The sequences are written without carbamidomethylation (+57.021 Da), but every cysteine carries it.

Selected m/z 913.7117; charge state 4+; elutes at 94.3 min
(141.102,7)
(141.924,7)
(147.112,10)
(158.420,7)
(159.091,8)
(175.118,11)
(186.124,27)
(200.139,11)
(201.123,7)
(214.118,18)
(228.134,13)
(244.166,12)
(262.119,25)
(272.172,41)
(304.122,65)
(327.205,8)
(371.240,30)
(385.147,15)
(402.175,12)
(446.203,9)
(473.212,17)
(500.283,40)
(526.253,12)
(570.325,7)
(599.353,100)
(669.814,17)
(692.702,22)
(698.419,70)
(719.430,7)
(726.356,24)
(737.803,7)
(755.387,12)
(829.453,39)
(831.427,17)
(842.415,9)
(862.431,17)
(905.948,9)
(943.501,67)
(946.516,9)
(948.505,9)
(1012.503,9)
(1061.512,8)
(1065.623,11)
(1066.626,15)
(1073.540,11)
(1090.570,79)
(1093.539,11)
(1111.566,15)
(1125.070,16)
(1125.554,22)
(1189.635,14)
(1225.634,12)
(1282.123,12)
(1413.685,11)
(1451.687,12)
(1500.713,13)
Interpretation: NVAGHYISPFHDIPLKVDSEENVFNMVVEVPR (99%)
Calculated monoisotopic mass: 3650.8192 Da | Error: -0.4 ppm | Matched intensity: 60% | Backbone bonds with an ion: 16 of 31 | From protein: inorganic diphosphatase (PPA2, Q2KIV7)
Matched peaks: y5 at 599.353, y9 at 1090.570, y6 at 698.419, y8 at 943.501, y2 at 272.172, y4 at 500.283, y7 at 829.453, y3 at 371.240, y3^2+ at 186.124, int FN at 262.119, b13^2+ at 726.356, b2 at 214.118, b12^2+ at 669.814, b15^2+ at 831.427, y10 at 1189.635, int VAG at 228.134, b7 at 755.387, y9-NH3 at 1073.540, y1 at 175.118, b8 at 842.415, int IS at 201.123

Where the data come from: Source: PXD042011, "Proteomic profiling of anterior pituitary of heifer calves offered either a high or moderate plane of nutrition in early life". This one is from Bos taurus. Sample conditions: material: anterior pituitary; treatment: high plane of nutrition; time: 21 weeks of age. Proteins were subjected to digestion with trypsin. How were the spectra acquired? On Q Exactive HF, using HCD.